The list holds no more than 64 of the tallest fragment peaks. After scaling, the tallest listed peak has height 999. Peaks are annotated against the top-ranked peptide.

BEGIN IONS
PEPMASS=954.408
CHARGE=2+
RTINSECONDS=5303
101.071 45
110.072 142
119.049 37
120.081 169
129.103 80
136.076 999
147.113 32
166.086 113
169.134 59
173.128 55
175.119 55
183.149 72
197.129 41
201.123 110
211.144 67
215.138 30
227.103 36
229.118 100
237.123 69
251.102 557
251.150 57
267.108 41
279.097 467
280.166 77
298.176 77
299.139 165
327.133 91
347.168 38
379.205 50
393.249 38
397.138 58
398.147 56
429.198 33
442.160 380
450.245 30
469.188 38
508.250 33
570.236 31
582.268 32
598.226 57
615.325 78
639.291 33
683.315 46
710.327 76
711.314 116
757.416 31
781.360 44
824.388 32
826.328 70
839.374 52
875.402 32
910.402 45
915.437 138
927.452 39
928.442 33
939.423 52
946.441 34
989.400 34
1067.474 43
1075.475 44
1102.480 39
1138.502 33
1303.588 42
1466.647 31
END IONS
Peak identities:
  166.086 y1
  237.123 y2
  615.325 y5
  875.402 y7
  946.441 y8
  1075.475 y9
  1303.588 y11
  1466.647 y12
  279.097 b2
  442.160 b3
  347.168 y3-H2O
  429.198 y7-H2O 2+
  928.442 y8-H2O
  251.102 a2
  201.123 int DI-CO
  229.118 int DI
  251.150 int HL
  267.108 int EH
  299.139 int YY-CO
  327.133 int YY
  379.205 int HLQ
  398.147 int MEH
  450.245 int HLQA
  469.188 int AMEH
  508.250 int EHLQ
  101.071 imm(Q)
  110.072 imm(H)
  120.081 imm(F)
  136.076 imm(Y)
Peptide candidates: {"DYYYDIEAMEHLQAF": "99%"}
Modifications: none | Share of listed intensity explained: 69% | Bond coverage: 9 of 14 | Neutral mass: 1906.801 Da | Specificity: one end was not made by the enzyme

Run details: organism=Drosophila melanogaster. Proteins were digested with trypsin. MS instrument: Q Exactive | fragmentation: HCD.